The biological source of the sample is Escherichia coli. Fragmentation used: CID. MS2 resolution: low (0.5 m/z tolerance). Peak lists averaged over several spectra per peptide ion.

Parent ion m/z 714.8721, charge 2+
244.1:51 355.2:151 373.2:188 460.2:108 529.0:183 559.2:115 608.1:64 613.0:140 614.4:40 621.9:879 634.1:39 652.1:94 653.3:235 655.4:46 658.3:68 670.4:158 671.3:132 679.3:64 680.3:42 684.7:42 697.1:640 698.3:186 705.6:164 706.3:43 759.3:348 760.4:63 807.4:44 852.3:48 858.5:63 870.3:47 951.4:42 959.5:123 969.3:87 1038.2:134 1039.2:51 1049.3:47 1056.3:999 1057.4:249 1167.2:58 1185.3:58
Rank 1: ADWPTVTVVSEPK
P(correct): 99%
Mods: none | Formula: C65H101N15O21 | Matched intensity: 66% | Backbone bonds with an ion: 10 of 12 | From protein: Uncharacterized oxidoreductase YdgJ (ydgJ, P77376) | Location: 45-57 | Taxon: Escherichia coli | Order not shown by the fragments: S10-E11, P12-K13
Peak annotations: y2 at 244.1 | y4 at 460.2 | y5 at 559.2 | y6 at 658.3 | y7 at 759.3 | y8 at 858.5 | y9 at 959.5 | y10(2+) at 529.0 | y11(2+) at 621.9 | y12(2+) at 679.3 | b6 at 670.4 | b8 at 870.3 | b9 at 969.3 | y11-H2O(2+) at 613.0 | b6-H2O at 652.1 | b8-H2O at 852.3 | b9-H2O at 951.4 | b3-H2O or y3-H2O at 355.2 | y3 or b3 at 373.2 | y10 or b10 at 1056.3 | p-H2O(2+) at 705.6 | y7 M+1 at 760.4